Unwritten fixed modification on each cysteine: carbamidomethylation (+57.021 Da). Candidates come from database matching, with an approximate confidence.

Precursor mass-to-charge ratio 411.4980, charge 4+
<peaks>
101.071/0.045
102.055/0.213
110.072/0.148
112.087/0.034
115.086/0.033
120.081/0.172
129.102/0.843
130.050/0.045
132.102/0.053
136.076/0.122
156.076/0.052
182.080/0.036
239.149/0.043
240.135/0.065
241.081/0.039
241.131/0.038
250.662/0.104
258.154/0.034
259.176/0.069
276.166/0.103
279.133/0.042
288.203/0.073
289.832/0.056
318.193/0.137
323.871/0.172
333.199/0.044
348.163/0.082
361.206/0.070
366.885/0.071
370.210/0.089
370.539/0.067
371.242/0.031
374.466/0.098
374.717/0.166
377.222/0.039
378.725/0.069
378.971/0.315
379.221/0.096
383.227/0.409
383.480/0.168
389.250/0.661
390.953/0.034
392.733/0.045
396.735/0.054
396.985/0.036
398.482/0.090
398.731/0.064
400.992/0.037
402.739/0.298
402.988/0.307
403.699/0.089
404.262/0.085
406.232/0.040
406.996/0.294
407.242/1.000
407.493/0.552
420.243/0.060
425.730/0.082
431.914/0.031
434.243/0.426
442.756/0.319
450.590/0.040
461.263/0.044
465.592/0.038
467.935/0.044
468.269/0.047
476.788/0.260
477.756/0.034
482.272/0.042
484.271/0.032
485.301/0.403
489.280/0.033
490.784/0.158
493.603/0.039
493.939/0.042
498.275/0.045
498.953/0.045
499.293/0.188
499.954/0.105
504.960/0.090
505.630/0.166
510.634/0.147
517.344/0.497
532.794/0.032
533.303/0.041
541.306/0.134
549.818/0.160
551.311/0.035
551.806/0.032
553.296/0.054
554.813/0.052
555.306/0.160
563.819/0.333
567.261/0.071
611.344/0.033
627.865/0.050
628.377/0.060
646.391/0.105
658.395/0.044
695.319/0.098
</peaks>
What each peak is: 102.055 imm E, 112.087 imm R-NH3, 132.102 y1+, 250.662 y4-NH3++, 259.176 y4++, 288.203 y2+, 333.199 b8+++, 371.242 y3-H2O+, 377.222 b6-NH3++, 389.250 y3+, 406.996 precursor-H2O++++, 407.242 precursor-NH3++++, 407.493 precursor-NH3++++ iso1, 434.243 b7-NH3++, 442.756 b7++, 490.784 b8-NH3++, 499.293 b8++, 505.630 y12+++, 517.344 y4+, 554.813 b9-H2O++, 555.306 b9-NH3++, 563.819 b9++, 627.865 b10++, 628.377 y5-H2O+, 646.391 y5+
Potential peptides:
- KVRTRENLEKTRL (confidence 0.99)
Formula: C69H127N25O21; Precursor mass error: -0.6 ppm; Matched intensity: 43%; Backbone bonds with an ion: 7 of 12; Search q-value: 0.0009; Protein match: Caveolae-associated protein 1 (CAVIN1, Q6NZI2); Precursor neutral mass: 1641.963 Da; Residues the ladder does not order: V2-N7

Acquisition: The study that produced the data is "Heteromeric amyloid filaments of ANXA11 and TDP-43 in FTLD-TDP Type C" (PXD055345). Source species: Homo sapiens. Sample conditions: material: prefrontal cortex, sarkosyl-insoluble filament extract; clinical group: FTLD-TDP type C; extract: sarkosyl-insoluble, chymotrypsin digest; fraction: 3. Proteins were proteolysed with chymotrypsin. Setup: Q Exactive Plus, HCD.